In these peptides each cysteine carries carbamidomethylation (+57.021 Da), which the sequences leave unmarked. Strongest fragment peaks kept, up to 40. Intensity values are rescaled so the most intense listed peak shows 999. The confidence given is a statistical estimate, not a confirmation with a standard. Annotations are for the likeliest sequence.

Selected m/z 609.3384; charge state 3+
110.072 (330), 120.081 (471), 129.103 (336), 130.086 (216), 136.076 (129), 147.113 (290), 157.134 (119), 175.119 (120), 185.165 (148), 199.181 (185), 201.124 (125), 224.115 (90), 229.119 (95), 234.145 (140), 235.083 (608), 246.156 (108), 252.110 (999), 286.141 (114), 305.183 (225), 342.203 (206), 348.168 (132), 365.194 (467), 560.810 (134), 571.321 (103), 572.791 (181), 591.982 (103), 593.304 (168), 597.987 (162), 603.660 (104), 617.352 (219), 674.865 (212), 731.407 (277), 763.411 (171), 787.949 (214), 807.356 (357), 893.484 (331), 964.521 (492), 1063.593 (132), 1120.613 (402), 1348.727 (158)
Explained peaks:
y1: 147.113
y2: 234.145
y3: 305.183
y8: 893.484
y9: 964.521
y10: 1063.593
y11: 1120.613
y11²⁺: 560.810
y12²⁺: 617.352
y13: 1348.727
y13²⁺: 674.865
y14²⁺: 731.407
y15²⁺: 787.949
y16³⁺: 571.321
b2: 252.110
b3: 365.194
b5: 593.304
b7: 763.411
y1-H2O: 129.103
y1-NH3: 130.086
b2-NH3: 235.083
b3-NH3: 348.168
a2: 224.115
p-NH3³⁺: 603.660
internal ID-CO: 201.124
internal ID: 229.119
internal DIG: 286.141
internal LID: 342.203
Imm-H: 110.072
Imm-F: 120.081
Rank 1: NHLIDIGVAGFRLDASK
ID confidence: 50%
Alternatives: NHLIDIGVAGFRIDASK, probability 50%
Leucine and isoleucine cannot be told apart here.

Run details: The sample material stems from Homo sapiens. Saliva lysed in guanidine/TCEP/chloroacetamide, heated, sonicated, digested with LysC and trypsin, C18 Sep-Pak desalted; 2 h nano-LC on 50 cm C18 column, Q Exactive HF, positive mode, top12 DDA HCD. Experimental condition: material: stimulated saliva; extract: LysC and trypsin digest; method: nano-LC C18 reversed phase, Q Exactive HF, top12 DDA HCD. Method used for fragmentation: HCD.